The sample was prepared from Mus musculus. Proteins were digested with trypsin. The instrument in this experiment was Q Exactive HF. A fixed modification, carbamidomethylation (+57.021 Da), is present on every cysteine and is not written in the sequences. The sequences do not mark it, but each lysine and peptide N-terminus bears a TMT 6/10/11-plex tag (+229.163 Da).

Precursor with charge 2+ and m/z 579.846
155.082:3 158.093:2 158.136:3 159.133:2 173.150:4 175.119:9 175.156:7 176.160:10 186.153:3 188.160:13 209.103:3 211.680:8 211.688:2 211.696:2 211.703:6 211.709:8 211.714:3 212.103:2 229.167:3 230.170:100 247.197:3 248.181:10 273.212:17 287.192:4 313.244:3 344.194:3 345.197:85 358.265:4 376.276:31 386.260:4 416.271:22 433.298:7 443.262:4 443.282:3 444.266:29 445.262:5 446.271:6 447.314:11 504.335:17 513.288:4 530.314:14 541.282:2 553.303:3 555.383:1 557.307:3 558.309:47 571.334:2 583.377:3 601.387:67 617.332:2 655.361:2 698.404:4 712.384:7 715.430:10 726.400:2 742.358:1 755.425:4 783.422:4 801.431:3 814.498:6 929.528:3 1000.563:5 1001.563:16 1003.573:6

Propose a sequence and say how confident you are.
DVNPGAK
How sure: 0.99

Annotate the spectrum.
376.276 y1, 447.314 y2, 504.335 y3, 601.387 y4, 715.430 y5, 814.498 y6, 345.197 b1, 444.266 b2, 558.309 b3, 655.361 b4, 712.384 b5, 783.422 b6, 358.265 y1-H2O, 583.377 y4-H2O, 698.404 y5-NH3, 541.282 b3-NH3, 416.271 a2, 530.314 a3, 755.425 a6, 571.334 parent-NH3²⁺, 155.082 int(PG), 212.103 int(NP), 230.170 tag ion

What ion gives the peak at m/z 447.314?
m/z 447.314 is labelled y2, which refers to the last 2 residues (AK), charge 1+.

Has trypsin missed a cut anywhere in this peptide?
No missed sites.